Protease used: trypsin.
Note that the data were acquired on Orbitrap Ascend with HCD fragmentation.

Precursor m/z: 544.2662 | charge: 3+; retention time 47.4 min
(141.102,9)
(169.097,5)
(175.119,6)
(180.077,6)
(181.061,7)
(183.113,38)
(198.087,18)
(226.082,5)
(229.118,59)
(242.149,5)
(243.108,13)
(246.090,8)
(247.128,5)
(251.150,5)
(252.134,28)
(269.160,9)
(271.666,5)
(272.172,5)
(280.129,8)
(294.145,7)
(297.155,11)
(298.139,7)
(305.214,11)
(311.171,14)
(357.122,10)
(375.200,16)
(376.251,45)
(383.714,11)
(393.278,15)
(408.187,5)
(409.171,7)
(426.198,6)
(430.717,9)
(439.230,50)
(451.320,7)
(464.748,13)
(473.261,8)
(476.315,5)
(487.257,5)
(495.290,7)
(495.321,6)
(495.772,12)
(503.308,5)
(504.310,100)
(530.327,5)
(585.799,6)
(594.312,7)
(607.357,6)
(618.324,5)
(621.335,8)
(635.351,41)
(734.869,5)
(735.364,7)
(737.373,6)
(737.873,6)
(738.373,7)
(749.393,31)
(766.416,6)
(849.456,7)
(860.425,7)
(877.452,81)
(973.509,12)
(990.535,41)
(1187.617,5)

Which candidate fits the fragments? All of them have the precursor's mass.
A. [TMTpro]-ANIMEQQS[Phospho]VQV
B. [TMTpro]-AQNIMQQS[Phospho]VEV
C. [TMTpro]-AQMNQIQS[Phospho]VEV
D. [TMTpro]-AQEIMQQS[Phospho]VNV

[TMTpro]-AQMNQIQS[Phospho]VEV, choice C. Matches among the b and y ions: 1 for A, 4 for B, 7 for C and 2 for D.

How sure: 99%
Ions assigned: y2 +EV = 247.13 | b1 +[TMTpro]-A = 376.25 | b2 +Q = 504.31 | b3 +M = 635.35 | b4 +N = 749.39 | b5 +Q = 877.45 | b6 +I = 990.54 | y2-H2O = 229.12 | b3-NH3 = 618.32 | b5-NH3 = 860.43 | b6-NH3 = 973.51 | b8-H3PO4 = 1187.62 | a2 = 476.32 | a3 = 607.36 | a5 = 849.46 | internal-QI = 242.15 | internal-NQ = 243.11 | internal-MN = 246.09 | whole tag = 305.21